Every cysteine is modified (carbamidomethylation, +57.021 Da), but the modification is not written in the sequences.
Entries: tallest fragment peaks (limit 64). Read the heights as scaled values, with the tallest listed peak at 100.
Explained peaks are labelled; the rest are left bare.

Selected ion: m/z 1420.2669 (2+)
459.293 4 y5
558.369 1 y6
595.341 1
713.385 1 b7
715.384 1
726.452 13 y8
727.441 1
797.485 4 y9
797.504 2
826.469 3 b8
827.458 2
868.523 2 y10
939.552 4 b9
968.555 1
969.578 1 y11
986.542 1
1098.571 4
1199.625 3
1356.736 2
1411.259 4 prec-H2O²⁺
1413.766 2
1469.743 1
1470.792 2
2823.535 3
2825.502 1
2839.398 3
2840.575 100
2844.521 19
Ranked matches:
1. IINASDVLILNWESSNTTAAPAVLAAGK (probable)
PTMs: none; Calculated mass: 2838.5127 Da; Mass error: +2.3 ppm; Share of listed intensity explained: 20%; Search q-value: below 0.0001; From protein: GEVED domain-containing protein (D1632_14010, A0A3M7L7G9); Protein positions: 374-401; Precursor neutral mass: 2838.519 Da

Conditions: Sample from Chryseobacterium nematophagum. The sample: material: culture supernatant (secreted proteins); genotype: wild type; time: overnight culture; extract: TCA precipitation. Digest: trypsin. These spectra were measured on timsTOF HT.